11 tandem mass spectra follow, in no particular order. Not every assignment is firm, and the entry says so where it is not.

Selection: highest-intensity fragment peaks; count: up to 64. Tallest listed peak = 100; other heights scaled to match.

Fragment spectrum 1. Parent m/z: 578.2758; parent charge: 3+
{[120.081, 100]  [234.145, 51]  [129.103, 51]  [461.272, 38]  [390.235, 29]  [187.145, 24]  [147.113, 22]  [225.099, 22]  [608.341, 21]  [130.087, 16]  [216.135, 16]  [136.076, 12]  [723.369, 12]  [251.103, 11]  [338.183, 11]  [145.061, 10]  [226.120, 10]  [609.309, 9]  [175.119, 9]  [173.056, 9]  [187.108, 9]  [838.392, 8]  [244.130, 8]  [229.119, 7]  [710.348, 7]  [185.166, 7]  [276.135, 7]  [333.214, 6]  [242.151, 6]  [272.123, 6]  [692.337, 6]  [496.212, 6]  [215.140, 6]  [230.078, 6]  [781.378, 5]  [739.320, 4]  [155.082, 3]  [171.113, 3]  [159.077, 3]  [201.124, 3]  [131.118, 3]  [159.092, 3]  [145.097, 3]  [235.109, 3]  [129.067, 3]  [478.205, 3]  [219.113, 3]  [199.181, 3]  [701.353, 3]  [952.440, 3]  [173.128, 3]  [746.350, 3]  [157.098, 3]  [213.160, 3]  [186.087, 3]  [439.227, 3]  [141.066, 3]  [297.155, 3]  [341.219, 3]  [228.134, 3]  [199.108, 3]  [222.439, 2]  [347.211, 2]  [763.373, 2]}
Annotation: y1 +K = 147.113, y2 +S = 234.145, y3 +V = 333.214, y4 +G = 390.235, y5 +A = 461.272, y6 +F = 608.341, y7 +D = 723.369, y8 +D = 838.392, y9 +N = 952.440, b2 +N(deam)G = 173.056, b3 +V = 272.123, b5 +SH = 496.212, b7 +LT = 710.348, b8 +A = 781.378, y1-18 = 129.103, y1-17 = 130.087, y2-18 = 216.135, y4-17^2 = 187.108, b5-18 = 478.205, b7-18 = 692.337, b8-18 = 763.373, a2 = 145.061, a3 = 244.130, int. AG = 129.067, int. GV = 157.098, int. AN = 186.087, int. LT-28 = 187.145, int. LT = 215.140, int. FA = 219.113, int. SH = 225.099, int. AGV = 228.134, int. ND = 230.078, int. FAG = 276.135, int. SHL = 338.183, immonium F = 120.081
Rank 1: N(deam)GVSHLTANDDFAGVSK, very strong, 99%

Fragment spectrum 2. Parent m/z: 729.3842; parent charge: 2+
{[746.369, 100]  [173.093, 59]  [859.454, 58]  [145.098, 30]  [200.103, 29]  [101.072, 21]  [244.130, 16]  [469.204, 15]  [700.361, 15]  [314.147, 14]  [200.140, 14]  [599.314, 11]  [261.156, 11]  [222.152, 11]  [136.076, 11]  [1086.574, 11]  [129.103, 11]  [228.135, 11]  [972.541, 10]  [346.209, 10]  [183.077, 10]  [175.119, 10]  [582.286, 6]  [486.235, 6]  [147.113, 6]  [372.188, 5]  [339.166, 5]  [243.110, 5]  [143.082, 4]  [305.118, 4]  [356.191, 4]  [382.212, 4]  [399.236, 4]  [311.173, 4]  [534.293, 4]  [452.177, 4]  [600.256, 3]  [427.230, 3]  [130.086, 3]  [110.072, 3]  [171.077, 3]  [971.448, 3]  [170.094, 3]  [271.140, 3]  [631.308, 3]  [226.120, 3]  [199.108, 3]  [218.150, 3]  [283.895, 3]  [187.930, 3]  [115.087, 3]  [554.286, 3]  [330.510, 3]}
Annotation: y1 +K = 147.113, y2 +A = 218.150, y4 +GA = 346.209, y6 +ST = 534.293, y8 +PS(fo) = 746.369, y9 +I = 859.454, y10 +I = 972.541, y11 +N = 1086.574, b2 +TA = 173.093, b3 +A = 244.130, b4 +Q = 372.188, b5 +N = 486.235, b6 +I = 599.314, y1-18 = 129.103, y1-17 = 130.086, y2-18 = 200.140, y7-18 = 631.308, b3-18 = 226.120, b5-17 = 469.204, b6-17 = 582.286, a2 = 145.098, int. AA-28 = 115.087, int. AA = 143.082, int. AQ = 200.103, int. NI = 228.135, int. QN = 243.110, int. AAQ = 271.140, int. AQN = 314.147, int. QNI = 356.191, int. AQNI = 427.230, immonium Q = 101.072
Rank 1: TAAQNIIPS(fo)STGAAK, moderate, 75%; else TAAQNIIPSS(fo)TGAAK, very weak, 10%; else TAAQNIIPSST(fo)GAAK, very weak, 5%
The fragments leave the site open.

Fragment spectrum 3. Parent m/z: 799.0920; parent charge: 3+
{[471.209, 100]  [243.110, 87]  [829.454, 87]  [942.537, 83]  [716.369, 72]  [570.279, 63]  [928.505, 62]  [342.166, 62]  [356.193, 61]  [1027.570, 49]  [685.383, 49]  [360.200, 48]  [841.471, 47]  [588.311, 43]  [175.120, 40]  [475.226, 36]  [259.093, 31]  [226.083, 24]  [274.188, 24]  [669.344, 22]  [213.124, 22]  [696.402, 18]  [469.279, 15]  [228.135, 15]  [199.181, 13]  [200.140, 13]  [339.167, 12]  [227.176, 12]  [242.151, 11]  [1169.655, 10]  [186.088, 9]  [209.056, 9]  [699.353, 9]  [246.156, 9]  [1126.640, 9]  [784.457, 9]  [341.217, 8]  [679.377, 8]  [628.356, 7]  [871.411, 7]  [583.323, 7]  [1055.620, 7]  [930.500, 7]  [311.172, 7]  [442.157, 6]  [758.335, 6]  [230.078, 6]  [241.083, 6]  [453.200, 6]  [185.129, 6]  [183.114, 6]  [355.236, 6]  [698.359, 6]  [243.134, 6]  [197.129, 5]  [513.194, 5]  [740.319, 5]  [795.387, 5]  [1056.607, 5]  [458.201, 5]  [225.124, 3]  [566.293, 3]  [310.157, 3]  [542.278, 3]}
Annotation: y1 +R = 175.120, y2 +A = 246.156, y3 +N = 360.200, y4 +D = 475.226, y5 +I = 588.311, y6 +Q = 716.369, y7 +L = 829.454, y8 +L = 942.537, y9 +I = 1055.620, y10 +N = 1169.655, b2 +NQ = 243.110, b3 +I = 356.193, b4 +L = 469.279, b5 +N = 583.323, b6 +L = 696.402, y4-17 = 458.201, y6-18 = 698.359, b2-17 = 226.083, b3-17 = 339.167, b5-17 = 566.293, b6-17 = 679.377, int. NA = 186.088, int. IL-28 = 199.181, int. LN-28 = 200.140, int. LT(fo)-18 = 225.124, int. IL = 227.176, int. LN = 228.135, int. DN = 230.078, int. QI = 242.151, int. LT(fo) = 243.134, int. ILN = 341.217, int. QIL = 355.236
Rank 1: NQILNLT(fo)TDNANILLQIDNAR, weak, 45%; else NQILNLTT(fo)DNANILLQIDNAR, weak, 45%
The fragments leave the site open.

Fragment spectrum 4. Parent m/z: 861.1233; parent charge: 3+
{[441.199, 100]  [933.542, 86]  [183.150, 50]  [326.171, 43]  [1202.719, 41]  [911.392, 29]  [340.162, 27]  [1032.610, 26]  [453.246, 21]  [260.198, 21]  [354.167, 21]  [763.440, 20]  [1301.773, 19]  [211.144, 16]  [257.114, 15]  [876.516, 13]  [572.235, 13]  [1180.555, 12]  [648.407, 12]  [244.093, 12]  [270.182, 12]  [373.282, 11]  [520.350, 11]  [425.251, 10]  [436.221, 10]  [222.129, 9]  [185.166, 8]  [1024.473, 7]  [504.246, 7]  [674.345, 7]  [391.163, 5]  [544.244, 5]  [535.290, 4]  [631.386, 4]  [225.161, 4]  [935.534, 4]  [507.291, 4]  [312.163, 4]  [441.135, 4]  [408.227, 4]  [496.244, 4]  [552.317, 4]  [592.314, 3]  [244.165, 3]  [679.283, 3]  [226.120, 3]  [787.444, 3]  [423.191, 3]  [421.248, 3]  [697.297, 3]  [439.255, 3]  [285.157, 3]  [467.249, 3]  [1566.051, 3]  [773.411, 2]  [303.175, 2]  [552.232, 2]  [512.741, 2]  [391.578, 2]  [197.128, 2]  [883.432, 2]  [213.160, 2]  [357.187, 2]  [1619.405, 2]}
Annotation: y2 +LK = 260.198, y3 +L = 373.282, y4 +F = 520.350, y5 +Q = 648.407, y6 +D = 763.440, y7 +I = 876.516, y8 +G = 933.542, y9 +V = 1032.610, y11 +GL = 1202.719, y12 +V = 1301.773, b2 +(fo)-VE = 257.114, b3 +P = 354.167, b4 +I = 467.249, b6 +DD = 697.297, y5-17 = 631.386, b6-18 = 679.283, a3 = 326.171, a4 = 439.255, int. PI-28 = 183.150, int. IV-28 = 185.166, int. PI = 211.144, int. IV = 213.160, int. PAG = 226.120, int. DQ = 244.093, int. IVG = 270.182, int. GNI = 285.157, int. PAGN = 340.162, int. DQF = 391.163, int. PIDD = 441.199, int. PAGNI = 453.246, int. IDQF = 504.246, int. PAGNIV = 552.317
Rank 1: (fo)-VEPIDDMPAGNIVGLVGIDQFLLK, strong, 90%

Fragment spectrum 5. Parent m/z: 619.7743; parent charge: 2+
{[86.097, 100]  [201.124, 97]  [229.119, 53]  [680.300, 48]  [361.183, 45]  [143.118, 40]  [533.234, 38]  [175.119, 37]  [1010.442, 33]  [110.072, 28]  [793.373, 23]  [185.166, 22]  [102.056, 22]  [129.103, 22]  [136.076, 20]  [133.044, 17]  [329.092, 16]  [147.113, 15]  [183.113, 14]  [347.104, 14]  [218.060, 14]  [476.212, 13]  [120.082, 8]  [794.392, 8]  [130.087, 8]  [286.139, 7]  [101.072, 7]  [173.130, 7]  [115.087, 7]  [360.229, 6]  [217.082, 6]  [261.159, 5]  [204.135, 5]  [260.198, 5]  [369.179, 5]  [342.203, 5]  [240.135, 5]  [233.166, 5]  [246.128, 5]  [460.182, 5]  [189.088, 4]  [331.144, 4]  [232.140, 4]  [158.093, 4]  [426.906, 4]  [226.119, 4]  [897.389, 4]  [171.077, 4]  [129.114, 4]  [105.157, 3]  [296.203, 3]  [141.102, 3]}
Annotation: y1 +R = 175.119, y3 +GE = 361.183, y4 +N(deam) = 476.212, y5 +G = 533.234, y6 +F = 680.300, y7 +L = 793.373, y9 +GC(cam) = 1010.442, b2 +VE = 229.119, b3 +G = 286.139, y1-17 = 158.093, a2 = 201.124, int. GC(cam) = 218.060, int. LF-28 = 233.166, int. LF = 261.159, int. EGC(cam)-18 = 329.092, int. GC(cam)L = 331.144, int. EGC(cam) = 347.104, immonium L/I = 86.097, immonium E = 102.056, immonium F = 120.082, immonium R = 129.114, immonium C(cam) = 133.044
Rank 1: VEGC(cam)LFGN(deam)GER, very strong, 99%

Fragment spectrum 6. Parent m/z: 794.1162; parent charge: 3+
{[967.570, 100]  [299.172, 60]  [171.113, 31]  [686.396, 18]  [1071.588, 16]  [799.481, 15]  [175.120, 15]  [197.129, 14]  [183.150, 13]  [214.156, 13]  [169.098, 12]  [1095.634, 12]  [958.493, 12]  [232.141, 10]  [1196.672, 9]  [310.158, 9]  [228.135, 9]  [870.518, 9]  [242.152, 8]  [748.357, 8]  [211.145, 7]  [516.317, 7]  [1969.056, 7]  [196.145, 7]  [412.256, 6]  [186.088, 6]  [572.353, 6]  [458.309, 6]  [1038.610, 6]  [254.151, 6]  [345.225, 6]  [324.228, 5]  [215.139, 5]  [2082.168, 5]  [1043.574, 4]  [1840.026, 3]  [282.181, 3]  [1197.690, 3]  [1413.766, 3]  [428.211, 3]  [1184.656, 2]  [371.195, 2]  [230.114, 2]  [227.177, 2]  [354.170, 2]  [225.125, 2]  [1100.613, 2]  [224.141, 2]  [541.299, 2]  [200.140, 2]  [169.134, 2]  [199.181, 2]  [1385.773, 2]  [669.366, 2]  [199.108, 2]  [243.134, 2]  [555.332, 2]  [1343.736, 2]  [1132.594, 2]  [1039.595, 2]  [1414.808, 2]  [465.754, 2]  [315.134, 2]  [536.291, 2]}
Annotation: -
Rank 1: unknown

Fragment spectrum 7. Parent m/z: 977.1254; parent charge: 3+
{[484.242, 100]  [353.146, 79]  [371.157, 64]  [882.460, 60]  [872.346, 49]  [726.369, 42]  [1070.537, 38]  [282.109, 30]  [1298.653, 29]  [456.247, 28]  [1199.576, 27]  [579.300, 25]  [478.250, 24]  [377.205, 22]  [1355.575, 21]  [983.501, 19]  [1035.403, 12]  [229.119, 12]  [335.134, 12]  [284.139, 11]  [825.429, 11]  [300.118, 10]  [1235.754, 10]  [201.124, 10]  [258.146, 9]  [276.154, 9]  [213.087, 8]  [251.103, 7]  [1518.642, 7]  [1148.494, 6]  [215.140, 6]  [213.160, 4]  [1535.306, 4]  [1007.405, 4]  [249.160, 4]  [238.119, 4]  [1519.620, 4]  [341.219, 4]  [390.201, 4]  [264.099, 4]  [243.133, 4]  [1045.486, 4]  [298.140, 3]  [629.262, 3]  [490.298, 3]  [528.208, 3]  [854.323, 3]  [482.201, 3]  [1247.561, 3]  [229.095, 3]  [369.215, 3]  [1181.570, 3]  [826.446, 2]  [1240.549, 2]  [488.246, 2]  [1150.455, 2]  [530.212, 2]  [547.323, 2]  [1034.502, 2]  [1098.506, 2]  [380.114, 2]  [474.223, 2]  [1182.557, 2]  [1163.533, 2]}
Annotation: y2 +EK = 276.154, y3 +T = 377.205, y4 +T = 478.250, y5 +T = 579.300, y6 +F = 726.369, y7 +V = 825.429, y8 +G = 882.460, y9 +T = 983.501, y10 +S = 1070.537, y11 +E = 1199.576, y12 +V = 1298.653, b2 +DP = 213.087, b3 +S = 300.118, b4 +A = 371.157, b5 +I = 484.242, b12 = 1240.549, b13 +D = 1355.575, b14 +Y = 1518.642, y2-18 = 258.146, y11-18 = 1181.570, y11-17 = 1182.557, b3-18 = 282.109, b4-18 = 353.146, a5 = 456.247, int. VE-28 = 201.124, int. IV = 213.160, int. VE = 229.119, int. PW = 284.139, int. PSAI = 369.215, int. PWS(fo)E = 528.208
Rank 1: DPSAIPWS(fo)ETGADYIVESTGVFTTTEK, weak, 55%; else DPSAIPWSET(fo)GADYIVESTGVFTTTEK, very weak, 30%
The fragments leave the site open.

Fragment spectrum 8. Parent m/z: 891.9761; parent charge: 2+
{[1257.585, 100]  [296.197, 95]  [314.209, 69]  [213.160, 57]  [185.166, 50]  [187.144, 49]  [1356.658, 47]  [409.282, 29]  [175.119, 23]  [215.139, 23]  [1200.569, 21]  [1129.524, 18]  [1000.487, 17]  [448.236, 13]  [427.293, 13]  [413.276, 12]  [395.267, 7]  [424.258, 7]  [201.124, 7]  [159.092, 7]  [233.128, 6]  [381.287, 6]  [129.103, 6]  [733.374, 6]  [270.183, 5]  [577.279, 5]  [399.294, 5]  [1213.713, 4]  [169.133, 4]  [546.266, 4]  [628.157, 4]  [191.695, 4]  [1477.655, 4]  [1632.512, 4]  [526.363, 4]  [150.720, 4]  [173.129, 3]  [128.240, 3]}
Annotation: y1 +R = 175.119, y3 +C(cam)L = 448.236, y4 +E = 577.279, y6 +GV = 733.374, y9 +D(-h2o)GL = 1000.487, y10 +E = 1129.524, y11 +A = 1200.569, y12 +G = 1257.585, y13 +V = 1356.658, b2 +IV = 213.160, b3 +T = 314.209, b4 +I = 427.293, b5 +V = 526.363, b3-18 = 296.197, b4-18 = 409.282, a2 = 185.166, int. VT-28 = 173.129, int. TI-28 = 187.144, int. VT = 201.124, int. TI = 215.139, int. IVG = 270.183, int. VTIV = 413.276
Rank 1: IVTIVGAED(-h2o)GLGVEC(cam)LR, strong, 85%

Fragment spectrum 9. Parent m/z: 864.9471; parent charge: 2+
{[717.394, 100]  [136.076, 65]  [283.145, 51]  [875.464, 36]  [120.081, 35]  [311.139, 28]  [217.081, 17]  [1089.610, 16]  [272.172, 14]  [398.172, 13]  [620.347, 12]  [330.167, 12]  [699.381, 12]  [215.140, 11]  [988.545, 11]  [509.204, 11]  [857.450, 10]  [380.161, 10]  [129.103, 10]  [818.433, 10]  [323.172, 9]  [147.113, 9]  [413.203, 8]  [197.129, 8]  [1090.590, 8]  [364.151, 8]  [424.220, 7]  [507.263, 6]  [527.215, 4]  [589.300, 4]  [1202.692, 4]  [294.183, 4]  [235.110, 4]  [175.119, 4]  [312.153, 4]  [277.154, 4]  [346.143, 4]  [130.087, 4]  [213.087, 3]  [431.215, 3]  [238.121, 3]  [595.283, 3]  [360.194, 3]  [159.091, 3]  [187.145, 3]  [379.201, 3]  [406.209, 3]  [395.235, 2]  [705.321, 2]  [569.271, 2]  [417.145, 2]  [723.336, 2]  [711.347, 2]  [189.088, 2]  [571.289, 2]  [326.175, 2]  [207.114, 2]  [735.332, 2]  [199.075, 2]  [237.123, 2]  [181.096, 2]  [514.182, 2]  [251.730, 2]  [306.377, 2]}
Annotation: y1 +K = 147.113, y2 +F = 294.183, y3 +T = 395.235, y5 +PQ = 620.347, y6 +P = 717.394, y7 +T = 818.433, y8 +G = 875.464, y9 +L = 988.545, y10 +T = 1089.610, y11 +I = 1202.692, b2 +YF = 311.139, b3 +S = 398.172, b4 +E = 527.215, y1-18 = 129.103, y1-17 = 130.087, y2-17 = 277.154, y6-18 = 699.381, y8-18 = 857.450, b3-18 = 380.161, b4-18 = 509.204, b6-18 = 723.336, a2 = 283.145, int. IT-28 = 187.145, int. SE-28 = 189.088, int. IT-18 = 197.129, int. FS-28 = 207.114, int. IT = 215.140, int. SE = 217.081, int. FS = 235.110, int. PPQ = 323.172, int. SEI = 330.167, int. FSE-18 = 346.143, int. FSE = 364.151, int. TPPQ = 424.220, int. SEIT = 431.215, int. PPQTF = 571.289, immonium F = 120.081, immonium Y = 136.076
Rank 1: YFSEITLGTPPQTFK, very strong, 99%

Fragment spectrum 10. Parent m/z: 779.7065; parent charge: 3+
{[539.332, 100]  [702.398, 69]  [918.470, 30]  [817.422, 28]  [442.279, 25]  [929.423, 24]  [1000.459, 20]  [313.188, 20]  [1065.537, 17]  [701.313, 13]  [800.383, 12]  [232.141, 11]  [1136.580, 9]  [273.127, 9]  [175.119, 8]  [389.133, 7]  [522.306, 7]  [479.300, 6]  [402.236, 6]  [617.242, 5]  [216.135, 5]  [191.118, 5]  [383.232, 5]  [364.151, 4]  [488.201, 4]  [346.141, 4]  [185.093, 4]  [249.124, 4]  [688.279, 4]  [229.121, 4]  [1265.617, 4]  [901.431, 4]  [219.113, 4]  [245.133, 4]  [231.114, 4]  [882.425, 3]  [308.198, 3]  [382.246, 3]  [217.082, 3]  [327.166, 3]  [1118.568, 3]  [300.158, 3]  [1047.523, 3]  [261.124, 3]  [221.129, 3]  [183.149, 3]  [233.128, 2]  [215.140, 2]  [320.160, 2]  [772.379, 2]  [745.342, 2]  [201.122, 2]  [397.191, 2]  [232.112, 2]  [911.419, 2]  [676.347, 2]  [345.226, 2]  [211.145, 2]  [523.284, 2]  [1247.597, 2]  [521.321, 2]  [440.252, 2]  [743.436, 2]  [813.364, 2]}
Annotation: y1 +R = 175.119, y2 +G = 232.141, y3 +L = 345.226, y4 +P = 442.279, y5 +P = 539.332, y6 +Y = 702.398, y7 +D = 817.422, y8 +T = 918.470, y9 +F = 1065.537, y10 +A = 1136.580, y11 +E = 1265.617, b2 +(fo)-MI = 273.127, y5-17 = 522.306, y9-18 = 1047.523, y10-18 = 1118.568, a2 = 245.133, int. IP-28 = 183.149, int. PS = 185.093, int. AF-28 = 191.118, int. IP = 211.145, int. SK = 216.135, int. TD = 217.082, int. AF = 219.113, int. FT-28 = 221.129, int. FT-18 = 231.114, int. YP-28 = 233.128, int. FT = 249.124, int. YP = 261.124, int. VEA = 300.158, int. PPL = 308.198, int. PSK = 313.188, int. AFT = 320.160, int. FTD-18 = 346.141, int. FTD = 364.151, int. PMC(cam) = 389.133, int. PMC(cam)V = 488.201, int. PMC(cam)VE = 617.242, int. PMC(cam)VEA = 688.279, int. PSKPMC(cam) = 701.313
Rank 1: (fo)-MIPSKPMC(cam)VEAFTDYPPLGR, moderate, 80%; else MIPSK(fo)PMC(cam)VEAFTDYPPLGR, very weak, 5%
The fragments leave the site open.

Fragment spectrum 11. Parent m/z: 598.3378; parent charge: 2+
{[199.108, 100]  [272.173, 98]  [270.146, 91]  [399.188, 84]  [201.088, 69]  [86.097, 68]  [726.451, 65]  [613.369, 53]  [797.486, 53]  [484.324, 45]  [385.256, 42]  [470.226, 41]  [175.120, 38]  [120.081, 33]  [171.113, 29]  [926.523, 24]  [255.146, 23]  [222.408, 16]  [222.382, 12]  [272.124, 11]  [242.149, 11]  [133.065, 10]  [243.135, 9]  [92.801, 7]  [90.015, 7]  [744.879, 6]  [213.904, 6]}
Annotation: y1 +R = 175.120, y2 +P = 272.173, y3 +I = 385.256, y4 +V = 484.324, y5 +E = 613.369, y6 +L = 726.451, y7 +A = 797.486, y8 +E = 926.523, b2 +(fo)-AV = 199.108, b3 +A = 270.146, b4 +E = 399.188, b5 +A = 470.226, y2-17 = 255.146, a2 = 171.113, a3 = 242.149, int. AE = 201.088, int. LE = 243.135, int. AEA = 272.124, immonium L/I = 86.097
Rank 1: (fo)-AVAEALEVIPR, strong, 90%

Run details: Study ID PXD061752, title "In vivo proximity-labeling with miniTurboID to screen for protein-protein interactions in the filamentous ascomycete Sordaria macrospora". Source species: Sordaria macrospora. Digestion enzyme: trypsin. Note that the instrument was Q Exactive HF. Processing: isotope clusters collapsed and converted to charge 1; other peaks left as measured.